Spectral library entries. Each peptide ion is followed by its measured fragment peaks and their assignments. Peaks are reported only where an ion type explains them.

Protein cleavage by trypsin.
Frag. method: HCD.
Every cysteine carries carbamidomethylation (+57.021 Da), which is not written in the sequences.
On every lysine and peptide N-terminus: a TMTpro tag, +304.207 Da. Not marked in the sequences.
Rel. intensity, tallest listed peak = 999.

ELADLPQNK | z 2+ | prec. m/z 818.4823
226.119 | 37 internal-PQ
305.215 | 201 intact tag
340.162 | 35 internal-PQN
406.262 | 82 a1
434.257 | 391 b1
451.320 | 241 y1
519.347 | 42 a2
547.342 | 202 b2
548.338 | 32 y2-NH3
565.363 | 218 y2
590.385 | 24 a3
618.378 | 164 b3
676.394 | 35 y3-NH3
693.422 | 61 y3
733.405 | 999 b4
772.464 | 22 y4-H2O
773.448 | 60 y4-NH3
790.474 | 895 y4
809.477 | 29 precursor-H2O^2
809.971 | 44 precursor-NH3^2
846.490 | 440 b5
903.559 | 253 y5
943.542 | 23 b6
1018.586 | 71 y6
1071.602 | 46 b7
1089.623 | 48 y7
1185.648 | 34 b8
1202.707 | 46 y8
Certainty: near certain